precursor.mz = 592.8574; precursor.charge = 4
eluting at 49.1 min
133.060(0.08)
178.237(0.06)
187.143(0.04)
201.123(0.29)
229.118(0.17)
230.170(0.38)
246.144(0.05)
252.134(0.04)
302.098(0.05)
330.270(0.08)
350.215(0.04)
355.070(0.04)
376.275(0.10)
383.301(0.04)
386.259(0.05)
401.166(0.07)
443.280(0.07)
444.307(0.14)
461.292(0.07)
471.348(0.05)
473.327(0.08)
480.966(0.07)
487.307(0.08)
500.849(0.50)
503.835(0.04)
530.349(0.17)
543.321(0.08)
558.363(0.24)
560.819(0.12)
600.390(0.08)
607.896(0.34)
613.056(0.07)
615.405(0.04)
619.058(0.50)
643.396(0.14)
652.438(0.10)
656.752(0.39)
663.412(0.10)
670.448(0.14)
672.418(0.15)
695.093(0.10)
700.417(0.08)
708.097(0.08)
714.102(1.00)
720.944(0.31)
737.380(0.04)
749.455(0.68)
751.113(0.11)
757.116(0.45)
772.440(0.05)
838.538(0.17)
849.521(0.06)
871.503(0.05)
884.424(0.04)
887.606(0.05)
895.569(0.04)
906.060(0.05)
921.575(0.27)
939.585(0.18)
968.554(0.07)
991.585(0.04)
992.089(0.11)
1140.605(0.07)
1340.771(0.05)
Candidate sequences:
1) VEGDLK(tmt)GPEVDIK(tmt)GPK(tmt) - 99%
PTMs: a TMT 6/10/11-plex tag on K6, a TMT 6/10/11-plex tag on K13 and a TMT 6/10/11-plex tag on K16 | Molecular formula: C98[13C]12H185N22[15N]3O31 | Calculated monoisotopic mass: 2367.3982 Da | Mass error: +1.0 ppm | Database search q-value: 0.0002 | Protein match: AHNAK nucleoprotein (AHNAK, A0ABI8ARF9) | Precursor neutral mass: 2367.400 Da
Ion assignments:
201.12  a2
229.12  b2
230.17  intact tag
302.10  internal EGD
376.28  y1
401.17  b4
444.31  y4 2+
471.35  internal LK(tmt)
473.33  y2
480.97  y9 3+
500.85  y5 2+
530.35  y3
558.36  y6 2+
607.90  y7 2+
619.06  y11 3+
643.40  internal GDLK(tmt)
656.75  y12 3+
663.41  y8-H2O 2+
672.42  y8 2+
695.09  y13 3+
714.10  y14 3+
720.94  y9 2+
749.46  y10 2+
757.12  y15 3+
871.50  b6
887.61  y4

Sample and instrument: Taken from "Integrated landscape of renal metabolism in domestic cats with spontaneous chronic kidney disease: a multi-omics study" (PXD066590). The sample originates from Felis catus. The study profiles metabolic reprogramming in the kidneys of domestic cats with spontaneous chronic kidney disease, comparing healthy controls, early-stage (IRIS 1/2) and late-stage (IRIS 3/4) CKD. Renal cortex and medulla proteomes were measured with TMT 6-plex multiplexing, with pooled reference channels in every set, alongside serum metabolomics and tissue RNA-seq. Sample details: material: kidney medulla. Digestion of the proteins employed trypsin. Data acquired on Orbitrap Fusion Lumos.